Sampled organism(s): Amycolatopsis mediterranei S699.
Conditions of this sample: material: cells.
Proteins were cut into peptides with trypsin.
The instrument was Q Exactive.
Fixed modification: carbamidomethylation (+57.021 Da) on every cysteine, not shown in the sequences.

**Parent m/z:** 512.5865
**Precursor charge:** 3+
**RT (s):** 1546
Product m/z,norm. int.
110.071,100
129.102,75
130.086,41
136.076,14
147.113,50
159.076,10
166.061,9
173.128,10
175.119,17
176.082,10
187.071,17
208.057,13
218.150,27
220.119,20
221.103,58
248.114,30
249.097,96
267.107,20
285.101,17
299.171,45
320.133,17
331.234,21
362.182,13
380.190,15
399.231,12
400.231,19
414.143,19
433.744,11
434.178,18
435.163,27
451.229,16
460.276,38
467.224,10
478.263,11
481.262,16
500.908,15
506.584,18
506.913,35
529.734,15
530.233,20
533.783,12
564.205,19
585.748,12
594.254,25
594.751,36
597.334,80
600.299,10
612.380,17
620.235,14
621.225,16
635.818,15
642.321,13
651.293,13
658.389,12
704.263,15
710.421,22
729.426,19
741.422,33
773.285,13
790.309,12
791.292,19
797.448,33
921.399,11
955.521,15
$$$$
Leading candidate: QHADEGTSIHELAK (confident, 99%)
Mass error: +0.1 ppm
From protein: Isoprenyl transferase (RAM_41485, A0A9R0UD71)
Residues: 164-177
Taxon: Amycolatopsis mediterranei
Order not fixed by the main ion series: Q1-H2, D4-E5, G6-T7
Annotation: 147.113 y1 +K | 218.150 y2 +A | 331.234 y3 +L | 460.276 y4 +E | 597.334 y5 +H | 299.171 y5²⁺ | 710.421 y6 +I | 797.448 y7 +S | 399.231 y7²⁺ | 955.521 y9 +GT | 478.263 y9²⁺ | 600.299 y11²⁺ +DE | 635.818 y12²⁺ +A | 129.102 y1-H2O | 130.086 y1-NH3 | 533.783 y10-H2O²⁺ | 248.114 b2-H2O | 249.097 b2-NH3 | 320.133 b3-NH3 | 434.178 b4-H2O | 435.163 b4-NH3 | 564.205 b5-NH3 | 620.235 b6-H2O | 621.225 b6-NH3 | 921.399 b9-H2O | 529.734 b10-H2O²⁺ | 530.233 b10-NH3²⁺ | 594.254 b11-H2O²⁺ | 594.751 b11-NH3²⁺ | 651.293 b12-NH3²⁺ | 506.584 p-H2O³⁺ | 506.913 p-NH3³⁺ | 159.076 internal-GT | 187.071 internal-AD | 267.107 internal-HE | 362.182 internal-IHE-H2O | 380.190 internal-IHE | 451.229 internal-HELA | 467.224 internal-SIHE | 110.071 H immonium
Probably co-isolated: M[Oxidation]HEVIPGAR (2+, m/z 513.26): 175.119 y1 | 285.101 b2 | 400.231 y4 | 414.143 b3 | 612.380 y6 | 741.422 y7